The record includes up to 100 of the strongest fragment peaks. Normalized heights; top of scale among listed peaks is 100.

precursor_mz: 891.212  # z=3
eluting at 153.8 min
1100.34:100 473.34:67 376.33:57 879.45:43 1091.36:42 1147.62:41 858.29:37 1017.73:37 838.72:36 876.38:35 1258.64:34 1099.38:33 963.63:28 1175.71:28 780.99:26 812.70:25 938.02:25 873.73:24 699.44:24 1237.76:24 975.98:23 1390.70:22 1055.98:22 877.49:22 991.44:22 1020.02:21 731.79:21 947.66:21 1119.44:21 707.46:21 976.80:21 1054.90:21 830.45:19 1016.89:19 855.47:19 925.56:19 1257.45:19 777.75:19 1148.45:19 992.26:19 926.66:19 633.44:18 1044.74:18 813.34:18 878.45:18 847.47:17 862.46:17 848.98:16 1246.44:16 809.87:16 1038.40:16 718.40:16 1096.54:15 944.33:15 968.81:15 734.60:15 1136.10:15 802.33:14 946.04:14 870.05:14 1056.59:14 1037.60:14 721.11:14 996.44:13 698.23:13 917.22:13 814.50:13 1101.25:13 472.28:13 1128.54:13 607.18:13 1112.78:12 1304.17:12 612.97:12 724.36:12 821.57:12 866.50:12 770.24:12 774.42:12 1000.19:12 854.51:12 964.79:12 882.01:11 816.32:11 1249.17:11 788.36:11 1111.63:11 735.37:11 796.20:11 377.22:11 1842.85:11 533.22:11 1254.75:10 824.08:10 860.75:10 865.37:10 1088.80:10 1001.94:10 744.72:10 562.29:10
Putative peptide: [TMT6plex]-LLNEIIADFDELLLK[TMT6plex]PK[TMT6plex]
P(correct): 0.99
PTMs: a TMT 6/10/11-plex tag on the N-terminus, a TMT 6/10/11-plex tag on K15 and a TMT 6/10/11-plex tag on K17
Intensity explained: 23%
Protein: Adenylate cyclase type 7 (ADCY7, P51828)
Taxon: Homo sapiens
Neutral mass: 2670.614 Da
Ion assignments:
mz,ion
376.33,y1
377.22,y1 iso1
472.28,y8+++ or y4++
473.34,y2
699.44,b4
707.46,y8++
780.99,y9++
838.72,y10++
925.56,b6
1091.36,b15-H2O++
1100.34,b15++
1111.63,b8
1258.64,b9

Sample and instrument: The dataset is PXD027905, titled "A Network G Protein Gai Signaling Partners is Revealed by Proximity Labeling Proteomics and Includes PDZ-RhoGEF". The biological source of the sample is Homo sapiens. Reduction with DTT, chloroacetamide alkylation, trypsin digestion, C18 desalting, TMT10plex labeling, pooled, high-pH reversed-phase fractionation into 8 fractions; nano-LC C18 50 cm, Orbitrap Fusion, multinotch SPS-MS3 quantitation. The digesting enzyme was trypsin. Instrument used: Orbitrap Fusion. Fragmentation used: CID. Fragment m/z values are accurate only to about 0.5.